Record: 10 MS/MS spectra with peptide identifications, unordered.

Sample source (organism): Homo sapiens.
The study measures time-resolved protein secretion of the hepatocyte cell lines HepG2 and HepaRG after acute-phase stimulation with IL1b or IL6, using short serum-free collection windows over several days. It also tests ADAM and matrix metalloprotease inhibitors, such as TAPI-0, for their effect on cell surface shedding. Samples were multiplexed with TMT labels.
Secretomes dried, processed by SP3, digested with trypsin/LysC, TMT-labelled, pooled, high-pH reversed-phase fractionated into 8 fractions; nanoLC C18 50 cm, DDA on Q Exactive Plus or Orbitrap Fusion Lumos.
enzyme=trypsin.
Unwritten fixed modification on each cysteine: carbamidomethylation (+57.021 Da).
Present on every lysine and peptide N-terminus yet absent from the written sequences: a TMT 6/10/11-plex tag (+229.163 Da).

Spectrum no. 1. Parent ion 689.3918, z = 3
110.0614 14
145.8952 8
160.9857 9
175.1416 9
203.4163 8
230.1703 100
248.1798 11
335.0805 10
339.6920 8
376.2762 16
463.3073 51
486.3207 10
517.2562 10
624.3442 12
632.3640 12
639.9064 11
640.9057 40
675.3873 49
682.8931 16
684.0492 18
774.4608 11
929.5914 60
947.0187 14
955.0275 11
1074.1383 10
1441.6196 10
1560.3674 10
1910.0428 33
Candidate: RKADGYNQPDSK (90%)
Theoretical neutral mass: 2065.1525 Da
Precursor mass error: +0.5 ppm
Share of listed intensity explained: 50%
Backbone bonds with an ion: 5 of 11
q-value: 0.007
Residues the ladder does not order: R1-D4, G5-N7, P9-D10
Identified fragments: 230.1703 (intact tag) | 376.2762 (y1) | 463.3073 (y2) | 632.3640 (b7²⁺) | 675.3873 (y4) | 929.5914 (b4)

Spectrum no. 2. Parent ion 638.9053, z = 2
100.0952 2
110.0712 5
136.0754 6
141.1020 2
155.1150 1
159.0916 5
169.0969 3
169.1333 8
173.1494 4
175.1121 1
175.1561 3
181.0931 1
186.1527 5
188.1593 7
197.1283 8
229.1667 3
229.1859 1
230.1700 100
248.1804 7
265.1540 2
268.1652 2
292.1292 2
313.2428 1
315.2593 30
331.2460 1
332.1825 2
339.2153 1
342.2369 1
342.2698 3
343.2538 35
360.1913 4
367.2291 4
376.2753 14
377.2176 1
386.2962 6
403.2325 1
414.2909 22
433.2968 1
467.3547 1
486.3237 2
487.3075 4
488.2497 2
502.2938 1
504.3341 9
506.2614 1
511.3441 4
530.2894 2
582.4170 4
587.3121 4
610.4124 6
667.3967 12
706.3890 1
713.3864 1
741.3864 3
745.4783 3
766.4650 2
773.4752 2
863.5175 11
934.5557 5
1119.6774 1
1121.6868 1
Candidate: LAPVYQK (99%)
Theoretical neutral mass: 1275.7957 Da
Precursor mass error: +0.3 ppm
Share of listed intensity explained: 79%
Backbone bonds with an ion: 6 of 6
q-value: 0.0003
Protein: Transforming growth factor-beta-induced protein ig-h3 (TGFBI, Q15582)
Residues the ladder does not order: none
Identified fragments: 136.0754 (immonium Y) | 141.1020 (int. AP-CO) | 169.0969 (int. AP) | 169.1333 (int. PV-CO) | 197.1283 (int. PV) | 230.1700 (intact tag) | 268.1652 (int. APV) | 292.1292 (int. YQ) | 315.2593 (a1) | 343.2538 (b1) | 360.1913 (int. PVY) | 376.2753 (y1) | 386.2962 (a2) | 414.2909 (b2) | 486.3237 (y2-H2O) | 487.3075 (y2-NH3) | 488.2497 (int. PVYQ) | 504.3341 (y2) | 511.3441 (b3) | 582.4170 (a4) | 610.4124 (b4) | 667.3967 (y3) | 745.4783 (a5) | 766.4650 (y4) | 773.4752 (b5) | 863.5175 (y5) | 934.5557 (y6)

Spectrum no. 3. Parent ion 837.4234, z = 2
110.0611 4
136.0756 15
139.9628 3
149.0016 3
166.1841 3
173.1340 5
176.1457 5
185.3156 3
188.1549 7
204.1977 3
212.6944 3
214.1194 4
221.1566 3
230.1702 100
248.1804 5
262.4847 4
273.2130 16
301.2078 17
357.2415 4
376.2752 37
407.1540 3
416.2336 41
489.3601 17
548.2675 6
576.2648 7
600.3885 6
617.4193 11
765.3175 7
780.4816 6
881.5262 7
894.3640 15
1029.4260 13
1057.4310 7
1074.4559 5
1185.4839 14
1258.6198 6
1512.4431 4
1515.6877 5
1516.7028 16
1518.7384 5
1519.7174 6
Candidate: ADCGCTYQLK (99%)
Theoretical neutral mass: 1672.8319 Da
Precursor mass error: +0.2 ppm
Share of listed intensity explained: 76%
Backbone bonds with an ion: 8 of 9
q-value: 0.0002
Protein: F-box only protein 6 (FBXO6, Q9NRD1)
Residues the ladder does not order: G4-C5
Identified fragments: 136.0756 (immonium Y) | 230.1702 (intact tag) | 273.2130 (a1) | 301.2078 (b1) | 376.2752 (y1) | 416.2336 (b2) | 489.3601 (y2) | 548.2675 (a3) | 576.2648 (b3) | 600.3885 (y3-NH3) | 617.4193 (y3) | 780.4816 (y4) | 881.5262 (y5) | 894.3640 (b6) | 1029.4260 (a7) | 1057.4310 (b7) | 1185.4839 (b8) | 1258.6198 (y8)

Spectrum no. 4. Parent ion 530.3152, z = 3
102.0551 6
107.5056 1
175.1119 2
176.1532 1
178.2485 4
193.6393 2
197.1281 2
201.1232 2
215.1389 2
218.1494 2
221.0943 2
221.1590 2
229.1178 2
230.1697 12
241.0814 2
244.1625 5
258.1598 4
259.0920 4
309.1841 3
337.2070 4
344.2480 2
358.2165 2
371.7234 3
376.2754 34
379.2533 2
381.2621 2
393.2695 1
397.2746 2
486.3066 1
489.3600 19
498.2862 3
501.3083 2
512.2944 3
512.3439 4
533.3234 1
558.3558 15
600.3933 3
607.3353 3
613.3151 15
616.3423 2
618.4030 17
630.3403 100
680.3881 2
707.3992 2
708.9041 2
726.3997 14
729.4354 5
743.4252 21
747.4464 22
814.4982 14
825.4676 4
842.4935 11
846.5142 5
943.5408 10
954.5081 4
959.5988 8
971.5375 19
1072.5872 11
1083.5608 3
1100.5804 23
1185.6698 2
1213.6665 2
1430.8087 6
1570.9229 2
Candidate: REDLVEEIK (99%)
Theoretical neutral mass: 1587.9238 Da
Precursor mass error: +0.0 ppm
Share of listed intensity explained: 82%
Backbone bonds with an ion: 8 of 8
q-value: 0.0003
Protein: Histidine--tRNA ligase, cytoplasmic (HARS1, P12081)
Residues the ladder does not order: none
Identified fragments: 102.0551 (immonium E) | 193.6393 (b1²⁺) | 201.1232 (int. DL-CO) | 229.1178 (int. DL) | 230.1697 (intact tag) | 241.0814 (int. EE-H2O) | 258.1598 (b2²⁺) | 259.0920 (int. EE) | 376.2754 (y1) | 489.3600 (y2) | 498.2862 (b2-NH3) | 600.3933 (y3-H2O) | 607.3353 (b8²⁺) | 613.3151 (b3-NH3) | 618.4030 (y3) | 630.3403 (b3) | 726.3997 (b4-NH3) | 729.4354 (y4-H2O) | 743.4252 (b4) | 747.4464 (y4) | 814.4982 (a5) | 825.4676 (b5-NH3) | 842.4935 (b5) | 846.5142 (y5) | 943.5408 (a6) | 954.5081 (b6-NH3) | 959.5988 (y6) | 971.5375 (b6) | 1072.5872 (a7) | 1083.5608 (b7-NH3) | 1100.5804 (b7) | 1185.6698 (a8) | 1213.6665 (b8)

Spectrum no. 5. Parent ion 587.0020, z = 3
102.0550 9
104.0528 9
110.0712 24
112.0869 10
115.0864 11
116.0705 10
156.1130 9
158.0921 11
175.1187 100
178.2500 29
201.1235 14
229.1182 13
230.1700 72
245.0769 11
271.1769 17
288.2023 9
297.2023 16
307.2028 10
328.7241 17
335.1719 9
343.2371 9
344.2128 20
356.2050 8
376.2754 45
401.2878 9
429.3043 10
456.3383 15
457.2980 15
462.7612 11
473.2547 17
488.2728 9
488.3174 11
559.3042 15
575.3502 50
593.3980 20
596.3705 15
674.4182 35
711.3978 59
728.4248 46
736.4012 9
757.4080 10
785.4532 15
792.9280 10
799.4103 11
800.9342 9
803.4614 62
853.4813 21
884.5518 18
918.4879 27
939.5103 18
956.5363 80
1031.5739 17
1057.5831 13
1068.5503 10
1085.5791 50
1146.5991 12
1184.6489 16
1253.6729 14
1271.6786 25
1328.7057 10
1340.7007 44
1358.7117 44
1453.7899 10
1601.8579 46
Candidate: NLRDIDEVSSLLR (99%)
Theoretical neutral mass: 1757.9839 Da
Precursor mass error: +0.2 ppm
Share of listed intensity explained: 71%
Backbone bonds with an ion: 12 of 12
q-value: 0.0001
Protein: T-complex protein 1 subunit theta (CCT8, P50990)
Residues the ladder does not order: none
Identified fragments: 102.0550 (immonium E) | 112.0869 (immonium R-NH3) | 158.0921 (y1-NH3) | 175.1187 (y1) | 201.1235 (int. SL) | 229.1182 (int. DI) | 230.1700 (intact tag) | 245.0769 (int. DE) | 271.1769 (y2-NH3) | 288.2023 (y2) | 307.2028 (b3²⁺) | 344.2128 (b1) | 356.2050 (b4-NH3²⁺) | 401.2878 (y3) | 429.3043 (a2) | 457.2980 (b2) | 488.3174 (y4) | 575.3502 (y5) | 596.3705 (b3-NH3) | 674.4182 (y6) | 711.3978 (b4-NH3) | 728.4248 (b4) | 736.4012 (b11²⁺) | 785.4532 (y7-H2O) | 803.4614 (y7) | 918.4879 (y8) | 939.5103 (b6-NH3) | 956.5363 (b6) | 1031.5739 (y9) | 1057.5831 (a7) | 1068.5503 (b7-NH3) | 1085.5791 (b7) | 1146.5991 (y10) | 1184.6489 (b8) | 1253.6729 (b9-H2O) | 1271.6786 (b9) | 1340.7007 (b10-H2O) | 1358.7117 (b10) | 1453.7899 (b11-H2O)

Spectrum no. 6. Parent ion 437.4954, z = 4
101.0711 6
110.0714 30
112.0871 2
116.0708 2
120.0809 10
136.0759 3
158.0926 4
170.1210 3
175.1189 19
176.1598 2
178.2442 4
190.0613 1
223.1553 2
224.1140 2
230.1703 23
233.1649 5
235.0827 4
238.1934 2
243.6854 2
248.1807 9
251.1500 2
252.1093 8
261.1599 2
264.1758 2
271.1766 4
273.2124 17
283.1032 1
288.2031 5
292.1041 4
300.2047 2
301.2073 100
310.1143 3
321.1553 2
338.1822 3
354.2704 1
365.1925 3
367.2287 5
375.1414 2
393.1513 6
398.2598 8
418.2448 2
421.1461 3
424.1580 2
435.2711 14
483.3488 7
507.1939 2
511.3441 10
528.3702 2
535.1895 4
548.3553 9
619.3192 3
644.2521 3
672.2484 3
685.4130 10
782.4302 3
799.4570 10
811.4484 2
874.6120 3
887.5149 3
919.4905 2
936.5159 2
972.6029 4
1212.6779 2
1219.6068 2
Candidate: APLQGDHNHLFIR (99%)
Theoretical neutral mass: 1745.9528 Da
Precursor mass error: -0.2 ppm
Share of listed intensity explained: 79%
Backbone bonds with an ion: 10 of 12
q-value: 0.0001
Protein: RNA polymerase-associated protein LEO1 (LEO1, Q8WVC0)
Residues the ladder does not order: Q4-D6
Identified fragments: 101.0711 (immonium Q) | 110.0714 (immonium H) | 112.0871 (immonium R-NH3) | 120.0809 (immonium F) | 158.0926 (y1-NH3) | 175.1189 (y1) | 223.1553 (int. HL-CO) | 224.1140 (int. HN-CO) | 230.1703 (intact tag) | 233.1649 (int. LF-CO) | 251.1500 (int. HL) | 252.1093 (int. HN) | 261.1599 (int. LF) | 271.1766 (y2-NH3) | 273.2124 (a1) | 288.2031 (y2) | 301.2073 (b1) | 310.1143 (int. GDH) | 338.1822 (y11⁴⁺) | 365.1925 (int. NHL) | 398.2598 (b2) | 418.2448 (y3-NH3) | 424.1580 (int. GDHN) | 435.2711 (y3) | 483.3488 (a3) | 511.3441 (b3) | 548.3553 (y4) | 685.4130 (y5) | 782.4302 (y6-NH3) | 799.4570 (y6) | 811.4484 (b6) | 919.4905 (y7-NH3) | 936.5159 (y7) | 1219.6068 (y10-NH3)

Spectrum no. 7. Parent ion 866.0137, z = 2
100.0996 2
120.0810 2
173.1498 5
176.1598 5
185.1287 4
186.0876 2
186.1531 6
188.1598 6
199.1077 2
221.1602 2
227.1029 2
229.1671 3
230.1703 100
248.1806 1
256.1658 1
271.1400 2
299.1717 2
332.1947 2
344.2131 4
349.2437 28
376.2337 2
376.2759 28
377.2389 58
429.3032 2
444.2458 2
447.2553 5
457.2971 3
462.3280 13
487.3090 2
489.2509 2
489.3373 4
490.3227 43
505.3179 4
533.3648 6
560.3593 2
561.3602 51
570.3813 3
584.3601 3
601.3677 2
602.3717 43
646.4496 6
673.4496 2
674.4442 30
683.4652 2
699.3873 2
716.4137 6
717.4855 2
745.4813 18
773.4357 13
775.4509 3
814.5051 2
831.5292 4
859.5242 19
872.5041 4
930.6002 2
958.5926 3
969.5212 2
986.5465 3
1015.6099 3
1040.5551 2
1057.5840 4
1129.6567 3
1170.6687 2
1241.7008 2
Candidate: FIALANVGNPEK (99%)
Theoretical neutral mass: 1730.0133 Da
Precursor mass error: -0.2 ppm
Share of listed intensity explained: 88%
Backbone bonds with an ion: 11 of 11
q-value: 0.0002
Protein: CWF19-like protein 1 (CWF19L1, Q69YN2)
Residues the ladder does not order: none
Identified fragments: 120.0810 (immonium F) | 185.1287 (int. IA) | 186.0876 (int. AN) | 199.1077 (int. PE-CO) | 227.1029 (int. PE) | 230.1703 (intact tag) | 256.1658 (int. ALA) | 271.1400 (int. NVG) | 299.1717 (int. LAN) | 349.2437 (a1) | 376.2759 (y1) | 377.2389 (b1) | 462.3280 (a2) | 487.3090 (y2-H2O) | 490.3227 (b2) | 505.3179 (y2) | 533.3648 (a3) | 561.3602 (b3) | 584.3601 (y3-H2O) | 602.3717 (y3) | 646.4496 (a4) | 674.4442 (b4) | 699.3873 (y4-NH3) | 716.4137 (y4) | 717.4855 (a5) | 745.4813 (b5) | 773.4357 (y5) | 831.5292 (a6) | 859.5242 (b6) | 872.5041 (y6) | 930.6002 (a7) | 958.5926 (b7) | 969.5212 (y7-NH3) | 986.5465 (y7) | 1015.6099 (b8) | 1040.5551 (y8-NH3) | 1057.5840 (y8) | 1129.6567 (b9) | 1170.6687 (y9) | 1241.7008 (y10)

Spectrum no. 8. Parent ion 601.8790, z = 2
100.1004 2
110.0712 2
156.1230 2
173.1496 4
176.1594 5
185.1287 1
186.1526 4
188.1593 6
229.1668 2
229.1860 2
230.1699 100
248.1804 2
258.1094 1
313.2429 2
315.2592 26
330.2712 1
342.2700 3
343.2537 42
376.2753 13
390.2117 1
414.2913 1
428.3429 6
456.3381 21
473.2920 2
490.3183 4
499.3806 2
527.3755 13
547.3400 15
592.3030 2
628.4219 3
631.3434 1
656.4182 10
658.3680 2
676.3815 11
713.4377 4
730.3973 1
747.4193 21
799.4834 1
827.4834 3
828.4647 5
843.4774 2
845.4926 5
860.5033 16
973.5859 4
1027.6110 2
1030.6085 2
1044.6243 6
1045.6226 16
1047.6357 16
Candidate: LIAEGNK (99%)
Theoretical neutral mass: 1201.7436 Da
Precursor mass error: -0.1 ppm
Share of listed intensity explained: 76%
Backbone bonds with an ion: 6 of 6
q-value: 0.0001
Protein: Phosphopentomutase (PGM2, Q96G03)
Residues the ladder does not order: none
Identified fragments: 185.1287 (int. IA) | 230.1699 (intact tag) | 258.1094 (int. AEG) | 315.2592 (a1) | 343.2537 (b1) | 376.2753 (y1) | 428.3429 (a2) | 456.3381 (b2) | 473.2920 (y2-NH3) | 490.3183 (y2) | 499.3806 (a3) | 527.3755 (b3) | 547.3400 (y3) | 628.4219 (a4) | 656.4182 (b4) | 658.3680 (y4-H2O) | 676.3815 (y4) | 713.4377 (b5) | 730.3973 (y5-NH3) | 747.4193 (y5) | 799.4834 (a6) | 827.4834 (b6) | 843.4774 (y6-NH3) | 860.5033 (y6)

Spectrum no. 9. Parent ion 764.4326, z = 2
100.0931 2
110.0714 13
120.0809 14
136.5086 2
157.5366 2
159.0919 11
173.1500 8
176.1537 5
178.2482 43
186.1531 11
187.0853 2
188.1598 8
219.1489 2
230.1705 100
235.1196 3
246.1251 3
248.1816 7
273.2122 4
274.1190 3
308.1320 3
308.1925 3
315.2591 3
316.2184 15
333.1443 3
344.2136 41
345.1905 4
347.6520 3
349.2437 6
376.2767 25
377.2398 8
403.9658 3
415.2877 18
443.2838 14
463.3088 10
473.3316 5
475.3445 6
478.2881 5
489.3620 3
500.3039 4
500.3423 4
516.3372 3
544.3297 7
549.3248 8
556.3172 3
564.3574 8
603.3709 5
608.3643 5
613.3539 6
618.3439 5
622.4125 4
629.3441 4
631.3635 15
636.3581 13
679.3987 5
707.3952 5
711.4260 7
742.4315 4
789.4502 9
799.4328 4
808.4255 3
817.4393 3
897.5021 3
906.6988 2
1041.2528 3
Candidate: NVTSWFTSK (99%)
Theoretical neutral mass: 1526.8499 Da
Precursor mass error: +0.5 ppm
Share of listed intensity explained: 57%
Backbone bonds with an ion: 8 of 8
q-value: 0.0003
Protein: Phosphatidylinositol 3,4,5-trisphosphate 5-phosphatase 2 (INPPL1, O15357)
Residues the ladder does not order: none
Identified fragments: 120.0809 (immonium F) | 159.0919 (immonium W) | 230.1705 (intact tag) | 316.2184 (a1) | 344.2136 (b1) | 376.2767 (y1) | 415.2877 (a2) | 443.2838 (b2) | 463.3088 (y2) | 516.3372 (a3) | 544.3297 (b3) | 564.3574 (y3) | 603.3709 (a4) | 613.3539 (b4-H2O) | 631.3635 (b4) | 711.4260 (y4) | 789.4502 (a5) | 799.4328 (b5-H2O) | 817.4393 (b5) | 897.5021 (y5)

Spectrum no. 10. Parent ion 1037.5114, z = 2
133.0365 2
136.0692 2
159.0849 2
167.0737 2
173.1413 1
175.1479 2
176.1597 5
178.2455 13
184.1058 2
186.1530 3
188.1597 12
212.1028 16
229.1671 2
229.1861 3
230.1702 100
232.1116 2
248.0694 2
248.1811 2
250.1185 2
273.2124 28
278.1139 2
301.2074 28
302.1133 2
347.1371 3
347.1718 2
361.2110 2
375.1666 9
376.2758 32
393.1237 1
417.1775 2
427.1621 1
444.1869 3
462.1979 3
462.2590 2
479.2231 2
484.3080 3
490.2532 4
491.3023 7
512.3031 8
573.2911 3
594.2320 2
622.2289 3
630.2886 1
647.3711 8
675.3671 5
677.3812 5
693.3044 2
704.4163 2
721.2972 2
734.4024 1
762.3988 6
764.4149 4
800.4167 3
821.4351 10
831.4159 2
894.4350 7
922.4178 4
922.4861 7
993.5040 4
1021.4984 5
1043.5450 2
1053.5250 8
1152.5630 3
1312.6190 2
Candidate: APNYSCVMTGSWDK (99%)
Theoretical neutral mass: 2073.0065 Da
Precursor mass error: +0.8 ppm
Share of listed intensity explained: 69%
Backbone bonds with an ion: 11 of 13
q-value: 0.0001
Protein: mRNA export factor RAE1 (RAE1, P78406)
Residues the ladder does not order: P2-N3, C6-V7
Identified fragments: 230.1702 (intact tag) | 273.2124 (a1) | 301.2074 (b1) | 347.1371 (int. SCV) | 375.1666 (int. PNY) | 376.2758 (y1) | 462.1979 (int. PNYS) | 484.3080 (a3) | 491.3023 (y2) | 512.3031 (b3) | 622.2289 (int. PNYSC) | 647.3711 (a4) | 675.3671 (b4) | 677.3812 (y3) | 721.2972 (int. PNYSCV) | 734.4024 (a5) | 762.3988 (b5) | 764.4149 (y4) | 821.4351 (y5) | 922.4861 (y6) | 993.5040 (a7) | 1021.4984 (b7) | 1053.5250 (y7) | 1312.6190 (y9)